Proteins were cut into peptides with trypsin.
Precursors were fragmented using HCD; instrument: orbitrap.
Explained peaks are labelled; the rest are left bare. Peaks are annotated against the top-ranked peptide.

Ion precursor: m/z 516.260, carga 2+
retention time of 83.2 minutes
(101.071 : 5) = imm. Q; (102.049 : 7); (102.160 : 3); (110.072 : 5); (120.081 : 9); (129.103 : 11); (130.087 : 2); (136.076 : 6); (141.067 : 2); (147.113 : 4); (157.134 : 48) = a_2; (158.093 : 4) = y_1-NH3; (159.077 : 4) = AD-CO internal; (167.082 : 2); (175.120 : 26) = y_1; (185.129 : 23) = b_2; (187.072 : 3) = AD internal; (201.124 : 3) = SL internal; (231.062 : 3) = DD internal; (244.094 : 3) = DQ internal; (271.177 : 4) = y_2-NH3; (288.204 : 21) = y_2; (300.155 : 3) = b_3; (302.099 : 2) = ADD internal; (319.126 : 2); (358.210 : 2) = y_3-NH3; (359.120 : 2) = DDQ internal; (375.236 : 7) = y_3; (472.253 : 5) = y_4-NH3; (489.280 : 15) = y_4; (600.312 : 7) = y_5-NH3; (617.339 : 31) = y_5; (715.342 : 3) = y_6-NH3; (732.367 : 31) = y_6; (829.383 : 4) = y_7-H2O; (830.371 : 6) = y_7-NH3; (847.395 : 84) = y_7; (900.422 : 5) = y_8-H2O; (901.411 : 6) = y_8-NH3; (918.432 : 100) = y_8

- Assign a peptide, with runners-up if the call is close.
  IADDQNSLR (99%)

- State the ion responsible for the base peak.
  The ion y_8 gives the peak at m/z 918.432; it corresponds to the last 8 residues (ADDQNSLR), charge 1+.

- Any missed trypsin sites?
  Missed cleavages: none.

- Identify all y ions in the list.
  y1, y2, y3, y4, y5, y6, y7 and y8.